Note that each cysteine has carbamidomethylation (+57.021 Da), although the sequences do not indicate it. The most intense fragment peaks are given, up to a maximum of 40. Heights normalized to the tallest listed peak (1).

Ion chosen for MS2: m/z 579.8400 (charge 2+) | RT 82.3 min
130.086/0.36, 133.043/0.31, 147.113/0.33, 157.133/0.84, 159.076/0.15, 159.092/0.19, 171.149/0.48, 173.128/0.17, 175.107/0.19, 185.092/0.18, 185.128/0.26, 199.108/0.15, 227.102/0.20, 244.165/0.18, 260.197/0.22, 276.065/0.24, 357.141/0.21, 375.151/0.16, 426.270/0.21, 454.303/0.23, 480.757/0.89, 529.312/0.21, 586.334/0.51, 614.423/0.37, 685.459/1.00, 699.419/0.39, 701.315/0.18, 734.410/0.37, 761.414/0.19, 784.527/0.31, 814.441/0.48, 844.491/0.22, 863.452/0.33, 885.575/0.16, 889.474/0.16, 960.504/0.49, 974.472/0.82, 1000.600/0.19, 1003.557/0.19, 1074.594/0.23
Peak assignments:
m/z 147.113: y1 +K
m/z 260.197: y2 +I
m/z 614.423: y6
m/z 685.459: y7 +A
m/z 784.527: y8 +V
m/z 885.575: y9 +T
m/z 1000.600: y10 +D
m/z 159.076: b2 +GT
m/z 375.151: b4 +DT
m/z 130.086: y1-NH3
m/z 357.141: b4-H2O
Best candidate: GTDTVAGLALIK
Confidence in the match: high, 99%
Modifications: none
Bond coverage: 7 of 11
Organism: Homo sapiens
Residues whose order the peaks leave open: G1-T2, G7-L10
Probably mixed in: ALCDLGPWVK, 2+, precursor 579.80. Ions: b2 185.128, y4 529.312, y5 586.334, y6 699.419, y7 814.441, y8 974.472

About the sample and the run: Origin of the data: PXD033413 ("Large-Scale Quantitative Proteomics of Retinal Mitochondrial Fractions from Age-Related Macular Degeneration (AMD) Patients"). Sample organism: Homo sapiens. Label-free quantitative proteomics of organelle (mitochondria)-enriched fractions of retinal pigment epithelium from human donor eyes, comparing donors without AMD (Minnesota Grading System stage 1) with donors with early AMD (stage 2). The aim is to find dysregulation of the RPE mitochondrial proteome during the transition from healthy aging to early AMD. Conditions of this sample: material: retinal pigment epithelium, organelle-enriched fraction; clinical group: early AMD (Minnesota Grading System stage 2). enzyme=trypsin. The mass spectrometer used for acquisition was Orbitrap Fusion Lumos.